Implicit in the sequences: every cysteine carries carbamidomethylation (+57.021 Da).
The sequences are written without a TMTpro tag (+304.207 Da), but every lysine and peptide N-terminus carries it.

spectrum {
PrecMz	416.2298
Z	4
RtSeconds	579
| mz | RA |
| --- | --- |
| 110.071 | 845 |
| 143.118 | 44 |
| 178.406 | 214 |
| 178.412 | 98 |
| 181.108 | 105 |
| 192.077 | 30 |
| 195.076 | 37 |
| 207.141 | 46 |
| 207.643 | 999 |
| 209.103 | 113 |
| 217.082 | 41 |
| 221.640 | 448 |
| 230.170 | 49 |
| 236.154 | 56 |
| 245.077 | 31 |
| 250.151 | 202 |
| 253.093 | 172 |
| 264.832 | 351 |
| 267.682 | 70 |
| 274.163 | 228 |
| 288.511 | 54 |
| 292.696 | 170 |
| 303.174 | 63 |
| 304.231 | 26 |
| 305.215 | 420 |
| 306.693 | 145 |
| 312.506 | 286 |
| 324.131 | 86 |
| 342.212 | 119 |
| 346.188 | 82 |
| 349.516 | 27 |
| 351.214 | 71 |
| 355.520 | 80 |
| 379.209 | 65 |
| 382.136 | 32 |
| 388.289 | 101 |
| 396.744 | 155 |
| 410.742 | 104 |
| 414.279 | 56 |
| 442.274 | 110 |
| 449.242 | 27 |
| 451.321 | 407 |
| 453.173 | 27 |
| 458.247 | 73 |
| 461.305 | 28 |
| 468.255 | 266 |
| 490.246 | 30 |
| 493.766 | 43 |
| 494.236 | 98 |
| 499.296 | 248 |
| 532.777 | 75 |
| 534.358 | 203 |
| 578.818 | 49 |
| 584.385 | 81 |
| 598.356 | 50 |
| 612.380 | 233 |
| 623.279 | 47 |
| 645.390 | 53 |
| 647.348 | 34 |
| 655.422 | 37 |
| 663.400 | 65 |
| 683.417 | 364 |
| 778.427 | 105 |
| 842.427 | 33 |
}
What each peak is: Imm-H (110.071), AH-CO internal (181.108), AH internal (209.103), DE-CO internal (217.082), b1^2+ (221.640), DE internal (245.077), b2^2+ (250.151), HD internal (253.093), b5^3+ (274.163), cleaved tag (305.215), b3^2+ (306.693), b6^3+ (312.506), AHD internal (324.131), b4^2+ (342.212), b7^3+ (355.520), GLAH internal (379.209), HDE internal (382.136), b5^2+ (410.742), a1 (414.279), b1 (442.274), y1 (451.321), AHDE internal (453.173), y5-CH4SO^2+ (458.247), b6^2+ (468.255), y5^2+ (490.246), b2 (499.296), b7^2+ (532.777), y2-CH4SO (534.358), a3 (584.385), y2 (598.356), b3 (612.380), a4 (655.422), y3-CH4SO (663.400), b4 (683.417), y4-CH4SO (778.427), y4 (842.427)
Best hit: HGLAHDEM(ox)K [very strong]
Mods: oxidation on M8
Molecular formula: C59[13C]14H118N16[15N]4O21S
Precursor error: +2.9 ppm
Matched intensity: 66%
Bond coverage: 8 of 8
Precursor neutral mass: 1660.890 Da

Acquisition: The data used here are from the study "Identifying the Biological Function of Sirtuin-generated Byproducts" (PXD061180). The biological material was derived from Homo sapiens. Conditions of this sample: strain: HCT116; material: cell lysate; extract: soluble fraction after 48-58 °C heat gradient; multiplexed treatments: water control, O-acetyl-ADP-ribose, ADP-ribose, nicotinamide, NAD, AMP (1 mM each). Digestion enzyme: trypsin. Tandem mass spectra were obtained on Orbitrap Fusion Lumos by means of HCD fragmentation.